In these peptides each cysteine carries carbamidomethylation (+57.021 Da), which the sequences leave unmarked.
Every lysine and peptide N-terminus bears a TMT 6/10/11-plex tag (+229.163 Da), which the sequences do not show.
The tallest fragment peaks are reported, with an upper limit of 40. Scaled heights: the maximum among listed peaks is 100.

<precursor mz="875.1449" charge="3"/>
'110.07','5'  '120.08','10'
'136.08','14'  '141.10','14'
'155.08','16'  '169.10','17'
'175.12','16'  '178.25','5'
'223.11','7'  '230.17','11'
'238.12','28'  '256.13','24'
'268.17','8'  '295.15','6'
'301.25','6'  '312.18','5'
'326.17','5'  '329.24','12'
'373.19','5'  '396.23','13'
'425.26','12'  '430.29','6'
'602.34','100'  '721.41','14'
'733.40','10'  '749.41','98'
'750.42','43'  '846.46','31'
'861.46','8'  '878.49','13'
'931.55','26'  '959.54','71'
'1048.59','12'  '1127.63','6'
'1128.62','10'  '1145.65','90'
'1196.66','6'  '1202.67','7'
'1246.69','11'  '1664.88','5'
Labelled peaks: 110.07 is H immonium | 120.08 is F immonium | 136.08 is Y immonium | 141.10 is int(PA-CO) | 155.08 is int(PG) | 169.10 is int(PA) | 175.12 is y1 | 230.17 is intact tag | 238.12 is int(PAS-H2O) | 256.13 is int(PAS) | 268.17 is int(PGI) | 295.15 is y2-NH3 | 301.25 is a1 | 312.18 is y2 | 326.17 is int(PVE) | 329.24 is b1 | 396.23 is int(PGIQ) | 425.26 is y3 | 430.29 is b2 | 602.34 is b4 | 721.41 is a5 | 733.40 is y6-NH3 | 749.41 is b5 | 750.42 is y6 | 846.46 is b6 | 861.46 is y7-NH3 | 878.49 is y7 | 931.55 is a7 | 959.54 is b7 | 1048.59 is y9 | 1127.63 is b9 | 1128.62 is y10-NH3 | 1145.65 is y10 | 1196.66 is b10-H2O | 1246.69 is y11 | 1664.88 is y15
Candidate sequences:
1. VTGDFPLPASYTPGIQPVELHR (0.99)
Modified residues: only the fixed ones
Theoretical neutral mass: 2622.4009 Da
Precursor error: +4.6 ppm
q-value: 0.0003
Protein match: FAD dependent oxidoreductase (Dhaf_0834, B8FX11)
Position in protein: 420-441
Protein's organism: Desulfitobacterium hafniense
Neutral mass: 2622.413 Da

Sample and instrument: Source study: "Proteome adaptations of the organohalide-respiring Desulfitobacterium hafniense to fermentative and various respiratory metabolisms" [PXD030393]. Sample: Desulfitobacterium hafniense DCB-2. Conditions of this sample: strain: DCB-2; material: cells; extract: OFF-Gel peptide fraction; fraction: 05. Enzyme: trypsin. Spectra from Orbitrap Fusion Lumos, fragmentation method HCD.